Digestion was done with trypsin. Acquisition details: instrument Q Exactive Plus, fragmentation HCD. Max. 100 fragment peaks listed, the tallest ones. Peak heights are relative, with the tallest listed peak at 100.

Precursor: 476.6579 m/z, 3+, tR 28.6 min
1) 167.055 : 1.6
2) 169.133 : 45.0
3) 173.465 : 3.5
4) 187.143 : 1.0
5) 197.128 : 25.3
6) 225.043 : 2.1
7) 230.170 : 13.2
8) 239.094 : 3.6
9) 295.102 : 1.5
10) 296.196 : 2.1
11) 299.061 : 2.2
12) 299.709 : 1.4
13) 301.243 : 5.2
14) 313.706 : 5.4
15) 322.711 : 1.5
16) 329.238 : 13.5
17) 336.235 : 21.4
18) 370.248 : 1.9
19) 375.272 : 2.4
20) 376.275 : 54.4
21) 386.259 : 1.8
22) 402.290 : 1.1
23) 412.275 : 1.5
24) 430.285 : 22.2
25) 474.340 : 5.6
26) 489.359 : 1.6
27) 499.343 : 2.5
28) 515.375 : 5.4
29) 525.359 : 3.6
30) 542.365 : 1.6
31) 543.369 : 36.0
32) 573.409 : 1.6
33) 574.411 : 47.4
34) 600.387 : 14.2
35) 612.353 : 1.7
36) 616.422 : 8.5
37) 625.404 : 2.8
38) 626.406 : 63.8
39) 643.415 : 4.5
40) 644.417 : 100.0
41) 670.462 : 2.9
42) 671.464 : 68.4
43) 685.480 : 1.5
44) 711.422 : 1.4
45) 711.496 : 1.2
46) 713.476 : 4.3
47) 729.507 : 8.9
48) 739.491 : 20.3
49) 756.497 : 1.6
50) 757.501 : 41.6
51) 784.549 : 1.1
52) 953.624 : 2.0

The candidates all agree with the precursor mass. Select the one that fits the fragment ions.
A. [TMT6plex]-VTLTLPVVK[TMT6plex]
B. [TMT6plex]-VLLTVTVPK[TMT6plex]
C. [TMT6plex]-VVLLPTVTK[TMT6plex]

A.

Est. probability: 99%
Ions assigned:
376.275 y1
574.411 y3
671.464 y4
336.235 y4^2+
784.549 y5
329.238 b1
430.285 b2
543.369 b3
644.417 b4
757.501 b5
953.624 b7
412.275 b2-H2O
525.359 b3-H2O
626.406 b4-H2O
739.491 b5-H2O
301.243 a1
402.290 a2
515.375 a3
616.422 a4
729.507 a5
169.133 internal-PV-CO
197.128 internal-PV
296.196 internal-PVV
230.170 whole tag